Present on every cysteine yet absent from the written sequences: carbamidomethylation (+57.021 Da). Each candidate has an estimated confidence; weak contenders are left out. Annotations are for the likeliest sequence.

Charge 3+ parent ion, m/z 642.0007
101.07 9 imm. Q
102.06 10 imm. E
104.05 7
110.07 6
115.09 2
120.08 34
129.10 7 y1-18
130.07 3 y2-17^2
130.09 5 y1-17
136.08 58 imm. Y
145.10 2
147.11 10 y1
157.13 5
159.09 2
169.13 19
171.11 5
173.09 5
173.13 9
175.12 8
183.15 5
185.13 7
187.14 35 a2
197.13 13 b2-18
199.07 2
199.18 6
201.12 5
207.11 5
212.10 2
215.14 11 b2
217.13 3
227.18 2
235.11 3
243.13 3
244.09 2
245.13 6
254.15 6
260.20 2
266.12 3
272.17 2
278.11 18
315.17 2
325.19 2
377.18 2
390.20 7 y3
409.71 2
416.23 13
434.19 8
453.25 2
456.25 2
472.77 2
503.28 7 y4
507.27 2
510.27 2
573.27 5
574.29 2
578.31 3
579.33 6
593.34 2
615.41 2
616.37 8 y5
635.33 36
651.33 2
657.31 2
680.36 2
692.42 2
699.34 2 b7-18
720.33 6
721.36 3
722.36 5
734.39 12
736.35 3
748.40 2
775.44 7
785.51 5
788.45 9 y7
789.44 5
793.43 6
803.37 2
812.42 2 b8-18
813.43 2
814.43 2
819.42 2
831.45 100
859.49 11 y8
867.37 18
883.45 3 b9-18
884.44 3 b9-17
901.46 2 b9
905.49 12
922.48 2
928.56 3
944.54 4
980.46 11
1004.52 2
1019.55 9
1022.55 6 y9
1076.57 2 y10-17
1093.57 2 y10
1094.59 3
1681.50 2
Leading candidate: TISAQDTLAYATALLNEK via the M+1 peak (probable)
Elemental formula: C84H139N21O30
Backbone bonds with an ion: 9 of 17
Source protein: Ubiquitin carboxyl-terminal hydrolase 24 (USP24, Q9UPU5)
Residues: 2559-2576
Organism: Homo sapiens
Neutral mass: 1922.980 Da (M+1 peak)
Likely interfering peptide: LAMQEFM[Oxidation]ILPVGAANFR/3 at m/z 642.00, with 175.12 is y1, 185.13 is b2, 507.27 is y4, 573.27 is b5, 578.31 is y5, 635.33 is y6, 734.39 is y7, 831.45 is y8, 867.37 is b7, 980.46 is b8

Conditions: Organism: Homo sapiens. Sample details: material: cell line; strain: TOV112D. The sample was digested using trypsin. Fragmentation used: HCD.